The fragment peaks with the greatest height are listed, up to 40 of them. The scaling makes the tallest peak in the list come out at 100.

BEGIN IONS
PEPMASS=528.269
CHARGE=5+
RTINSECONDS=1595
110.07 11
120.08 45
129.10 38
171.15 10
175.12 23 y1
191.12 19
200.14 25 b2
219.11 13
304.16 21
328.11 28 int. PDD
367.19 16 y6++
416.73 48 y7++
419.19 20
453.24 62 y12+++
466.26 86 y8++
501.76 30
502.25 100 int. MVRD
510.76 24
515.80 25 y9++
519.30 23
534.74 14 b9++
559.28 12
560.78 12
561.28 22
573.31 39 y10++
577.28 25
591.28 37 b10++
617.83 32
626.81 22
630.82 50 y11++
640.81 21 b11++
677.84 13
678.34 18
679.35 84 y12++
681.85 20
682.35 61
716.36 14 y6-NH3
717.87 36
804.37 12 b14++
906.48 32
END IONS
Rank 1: AKEYM(ox)DKGELVPDDVVVGMVRDR
Certainty: 99%
Chemical formula: C112H185N31O38S2; Calculated mass: 2636.2938 Da; Backbone bonds with an ion: 11 of 22; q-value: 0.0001; Neutral mass: 2636.309 Da

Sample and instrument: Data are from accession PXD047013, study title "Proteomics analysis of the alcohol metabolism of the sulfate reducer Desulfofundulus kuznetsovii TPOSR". Species: Desulfofundulus sp. TPOSR. Conditions of this sample: strain: TPOSR (DSM 110707); genome: GCF_011393055.1; material: cells; treatment: lactate (20 mM) as electron donor; time: mid-exponential phase. The digest was prepared with trypsin. Mass spectrometer Orbitrap Exploris 480, fragmentation HCD.